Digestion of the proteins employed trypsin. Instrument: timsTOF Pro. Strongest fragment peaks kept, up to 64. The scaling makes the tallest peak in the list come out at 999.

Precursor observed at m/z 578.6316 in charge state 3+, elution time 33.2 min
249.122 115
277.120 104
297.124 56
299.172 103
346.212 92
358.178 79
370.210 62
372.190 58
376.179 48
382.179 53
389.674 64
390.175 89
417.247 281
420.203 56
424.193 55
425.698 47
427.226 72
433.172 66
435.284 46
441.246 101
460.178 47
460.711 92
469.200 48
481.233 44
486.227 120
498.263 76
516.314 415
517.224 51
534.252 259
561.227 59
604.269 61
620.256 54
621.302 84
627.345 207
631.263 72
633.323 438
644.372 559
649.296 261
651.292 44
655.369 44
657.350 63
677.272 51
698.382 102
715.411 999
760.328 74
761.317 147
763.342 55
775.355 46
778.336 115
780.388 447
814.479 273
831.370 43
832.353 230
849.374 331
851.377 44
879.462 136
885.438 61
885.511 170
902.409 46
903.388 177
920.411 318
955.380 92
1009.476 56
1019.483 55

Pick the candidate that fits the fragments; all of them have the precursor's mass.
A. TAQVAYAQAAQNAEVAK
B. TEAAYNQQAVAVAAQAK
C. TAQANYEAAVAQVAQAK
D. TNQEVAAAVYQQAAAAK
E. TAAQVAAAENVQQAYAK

Option: C; peptide: TAQANYEAAVAQVAQAK. Match counts for b and y ions: 0 for A, 3 for B, 14 for C, 0 for D and 1 for E.

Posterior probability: 99%
Peak labels: 299.172 [int. VAQ] | 346.212 [y3] | 370.210 [int. AVAQ] | 372.190 [b4] | 417.247 [y4] | 469.200 [b5-NH3] | 486.227 [b5] | 516.314 [y5] | 621.302 [a6] | 627.345 [y6-NH3] | 644.372 [y6] | 649.296 [b6] | 698.382 [y7-NH3] | 715.411 [y7] | 760.328 [b7-H2O] | 761.317 [b7-NH3] | 778.336 [b7] | 814.479 [y8] | 831.370 [b8-H2O] | 832.353 [b8-NH3] | 849.374 [b8] | 885.511 [y9] | 902.409 [b9-H2O] | 903.388 [b9-NH3] | 920.411 [b9] | 1019.483 [b10]